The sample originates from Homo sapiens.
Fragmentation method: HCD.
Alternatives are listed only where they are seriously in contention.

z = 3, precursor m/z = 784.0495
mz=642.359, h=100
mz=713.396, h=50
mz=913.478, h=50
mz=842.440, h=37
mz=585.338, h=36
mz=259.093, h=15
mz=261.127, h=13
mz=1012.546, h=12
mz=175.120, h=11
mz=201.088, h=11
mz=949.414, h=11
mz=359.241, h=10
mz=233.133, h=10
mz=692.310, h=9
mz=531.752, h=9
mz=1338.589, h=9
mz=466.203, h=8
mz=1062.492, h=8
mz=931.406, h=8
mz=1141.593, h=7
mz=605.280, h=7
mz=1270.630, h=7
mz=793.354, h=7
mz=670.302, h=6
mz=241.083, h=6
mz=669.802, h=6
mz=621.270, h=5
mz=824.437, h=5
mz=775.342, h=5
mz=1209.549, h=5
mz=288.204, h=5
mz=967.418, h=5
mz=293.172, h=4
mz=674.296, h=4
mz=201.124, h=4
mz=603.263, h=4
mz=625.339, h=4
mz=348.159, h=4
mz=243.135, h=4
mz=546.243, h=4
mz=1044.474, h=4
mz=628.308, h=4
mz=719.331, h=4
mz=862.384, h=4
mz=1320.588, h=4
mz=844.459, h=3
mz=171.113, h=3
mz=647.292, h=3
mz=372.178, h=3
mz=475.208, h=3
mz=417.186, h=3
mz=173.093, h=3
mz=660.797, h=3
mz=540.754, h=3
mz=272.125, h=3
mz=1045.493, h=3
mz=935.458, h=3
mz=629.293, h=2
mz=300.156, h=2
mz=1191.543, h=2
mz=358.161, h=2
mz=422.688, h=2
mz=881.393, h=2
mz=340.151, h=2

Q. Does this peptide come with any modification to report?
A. Yes, the peptide has oxidation on M1.

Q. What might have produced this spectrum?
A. M[Oxidation]LSSWATSSIEEVAEAGPEALR
How sure: very high

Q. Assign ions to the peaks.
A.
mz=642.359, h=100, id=y6
mz=713.396, h=50, id=y7
mz=913.478, h=50, id=y9
mz=842.440, h=37, id=y8
mz=585.338, h=36, id=y5
mz=259.093, h=15, id=internal-EE
mz=261.127, h=13, id=b2
mz=1012.546, h=12, id=y10
mz=175.120, h=11, id=y1
mz=201.088, h=11, id=internal-AE
mz=949.414, h=11, id=b9-H2O
mz=359.241, h=10, id=y3
mz=233.133, h=10, id=a2
mz=692.310, h=9, id=b6
mz=531.752, h=9, id=?
mz=1338.589, h=9, id=b12
mz=466.203, h=8, id=?
mz=1062.492, h=8, id=b10-H2O
mz=931.406, h=8, id=?
mz=1141.593, h=7, id=y11
mz=605.280, h=7, id=?
mz=1270.630, h=7, id=y12
mz=793.354, h=7, id=b7
mz=670.302, h=6, id=?
mz=241.083, h=6, id=internal-EE-H2O
mz=669.802, h=6, id=?
mz=621.270, h=5, id=b5
mz=824.437, h=5, id=y8-H2O
mz=775.342, h=5, id=b7-H2O
mz=1209.549, h=5, id=b11
mz=288.204, h=5, id=y2
mz=967.418, h=5, id=b9
mz=293.172, h=4, id=y5++
mz=674.296, h=4, id=b6-H2O
mz=201.124, h=4, id=internal-LS
mz=603.263, h=4, id=b5-H2O
mz=625.339, h=4, id=y6-NH3
mz=348.159, h=4, id=b3
mz=243.135, h=4, id=internal-IE
mz=546.243, h=4, id=?
mz=1044.474, h=4, id=?
mz=628.308, h=4, id=b6-CH4SO
mz=719.331, h=4, id=?
mz=862.384, h=4, id=b8-H2O
mz=1320.588, h=4, id=b12-H2O
mz=844.459, h=3, id=?
mz=171.113, h=3, id=internal-VA
mz=647.292, h=3, id=?
mz=372.178, h=3, id=internal-IEE
mz=475.208, h=3, id=?
mz=417.186, h=3, id=b4-H2O
mz=173.093, h=3, id=internal-AT
mz=660.797, h=3, id=?
mz=540.754, h=3, id=?
mz=272.125, h=3, id=internal-AEA
mz=1045.493, h=3, id=?
mz=935.458, h=3, id=?
mz=629.293, h=2, id=?
mz=300.156, h=2, id=internal-EVA
mz=1191.543, h=2, id=b11-H2O
mz=358.161, h=2, id=internal-EEV
mz=422.688, h=2, id=?
mz=881.393, h=2, id=?
mz=340.151, h=2, id=internal-EEV-H2O